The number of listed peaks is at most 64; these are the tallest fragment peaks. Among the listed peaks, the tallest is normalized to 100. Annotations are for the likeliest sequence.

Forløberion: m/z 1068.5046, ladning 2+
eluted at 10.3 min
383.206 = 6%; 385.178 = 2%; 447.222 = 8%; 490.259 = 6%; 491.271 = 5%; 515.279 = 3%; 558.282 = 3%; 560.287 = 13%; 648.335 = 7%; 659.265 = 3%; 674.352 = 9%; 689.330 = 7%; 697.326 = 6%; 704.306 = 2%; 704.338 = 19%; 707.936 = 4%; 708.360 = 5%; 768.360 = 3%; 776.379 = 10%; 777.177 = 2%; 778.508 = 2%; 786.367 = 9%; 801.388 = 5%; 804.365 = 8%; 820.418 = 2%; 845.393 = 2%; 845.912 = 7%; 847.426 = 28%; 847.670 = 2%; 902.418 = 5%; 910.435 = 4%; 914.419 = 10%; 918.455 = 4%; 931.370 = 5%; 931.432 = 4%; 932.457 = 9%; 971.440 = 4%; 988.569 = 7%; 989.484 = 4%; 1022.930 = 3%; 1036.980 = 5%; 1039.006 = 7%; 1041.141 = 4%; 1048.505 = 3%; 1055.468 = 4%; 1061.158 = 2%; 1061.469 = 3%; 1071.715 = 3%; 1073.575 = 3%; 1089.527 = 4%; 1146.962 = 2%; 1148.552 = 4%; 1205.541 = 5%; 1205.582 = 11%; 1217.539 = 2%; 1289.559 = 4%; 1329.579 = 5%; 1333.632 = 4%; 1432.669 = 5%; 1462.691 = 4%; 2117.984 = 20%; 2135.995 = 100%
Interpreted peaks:
490.259	y4
648.335	y6
776.379	y8
847.426	y9
918.455	y10
1148.552	y12
1205.582	y13
1333.632	y14
1462.691	y15
845.393	y17^2+
447.222	b4
674.352	b6
1089.527	b10
786.367	b7-NH3
914.419	b8-NH3
971.440	b9-NH3
Top hit: AFVEINEQGTEAAAGSASEVR (99%)
Mods: none
Chemical formula: C89H142N26O35
Calculated monoisotopic mass: 2135.0131 Da
Precursor error: -8.6 ppm
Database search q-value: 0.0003
Neutral mass: 2134.995 Da

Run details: The enzyme used for digestion was trypsin.